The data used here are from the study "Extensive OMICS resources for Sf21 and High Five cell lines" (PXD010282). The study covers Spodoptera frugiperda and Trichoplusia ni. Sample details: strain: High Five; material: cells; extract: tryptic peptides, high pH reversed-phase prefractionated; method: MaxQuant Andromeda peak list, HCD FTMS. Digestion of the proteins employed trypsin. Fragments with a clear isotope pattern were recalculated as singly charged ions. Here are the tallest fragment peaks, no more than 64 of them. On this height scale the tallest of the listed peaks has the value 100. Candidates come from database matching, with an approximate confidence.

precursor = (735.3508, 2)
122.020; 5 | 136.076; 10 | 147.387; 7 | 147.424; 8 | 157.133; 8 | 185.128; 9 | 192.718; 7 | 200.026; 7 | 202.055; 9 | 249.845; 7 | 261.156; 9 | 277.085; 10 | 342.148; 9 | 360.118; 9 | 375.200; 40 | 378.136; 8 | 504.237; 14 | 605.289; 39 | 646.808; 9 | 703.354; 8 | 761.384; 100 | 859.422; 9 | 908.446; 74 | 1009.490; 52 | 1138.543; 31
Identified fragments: 261.156 y3 +GGK | 375.200 y5 +GG | 504.237 y6 +E | 605.289 y7 +T | 761.384 y9 +GV | 908.446 y10 +F | 1009.490 y11 +T | 1138.543 y12 +E | 185.128 b2 +LA | 157.133 a2 | 703.354 parent-CH4SO^2+ | 277.085 internal M[Oxidation]E | 378.136 internal M[Oxidation]ET
Top candidate: LAM[Oxidation]ETFGVTEGGGGK, probability 99%
Formula: C62H100N16O23S; Theoretical neutral mass: 1468.6868 Da; Precursor error: +0.2 ppm; Intensity explained: 81%; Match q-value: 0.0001